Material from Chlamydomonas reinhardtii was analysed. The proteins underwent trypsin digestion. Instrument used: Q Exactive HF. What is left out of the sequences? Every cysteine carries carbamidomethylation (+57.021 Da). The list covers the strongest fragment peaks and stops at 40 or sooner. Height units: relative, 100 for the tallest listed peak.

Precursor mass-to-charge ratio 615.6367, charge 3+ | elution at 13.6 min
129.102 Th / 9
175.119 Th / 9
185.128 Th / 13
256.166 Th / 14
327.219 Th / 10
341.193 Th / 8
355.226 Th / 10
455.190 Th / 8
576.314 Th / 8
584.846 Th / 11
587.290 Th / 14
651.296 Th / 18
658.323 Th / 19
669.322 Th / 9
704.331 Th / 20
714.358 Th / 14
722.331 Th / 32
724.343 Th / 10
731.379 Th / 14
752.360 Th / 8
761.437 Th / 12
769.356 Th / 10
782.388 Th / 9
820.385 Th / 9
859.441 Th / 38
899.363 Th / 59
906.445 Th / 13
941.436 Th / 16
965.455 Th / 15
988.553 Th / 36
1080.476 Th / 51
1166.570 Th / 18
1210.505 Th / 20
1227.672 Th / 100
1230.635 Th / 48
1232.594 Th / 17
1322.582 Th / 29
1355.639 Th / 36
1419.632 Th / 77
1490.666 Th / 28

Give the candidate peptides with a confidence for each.
LAAVAPGGGADGSVAYM[Oxidation]HGK [high]

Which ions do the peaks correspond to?
1419.632 -> y15, 1080.476 -> y10, 1355.639 -> y15-CH4SO, 722.331 -> y6, 1322.582 -> y14, 1490.666 -> y16, 651.296 -> y5, 965.455 -> y9, 256.166 -> b3, 587.290 -> y5-CH4SO, 185.128 -> b2, 129.102 -> y1-H2O, 455.190 -> internal PGGGAD, 341.193 -> y3

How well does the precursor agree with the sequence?
We calculate m/z 615.6368, so the error is -0.2 ppm.

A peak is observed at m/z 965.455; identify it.
The peak at m/z 965.455 is assigned to y9, which represents the last 9 residues (GSVAYMHGK), charge 1+.

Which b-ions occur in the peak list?
b2 and b3.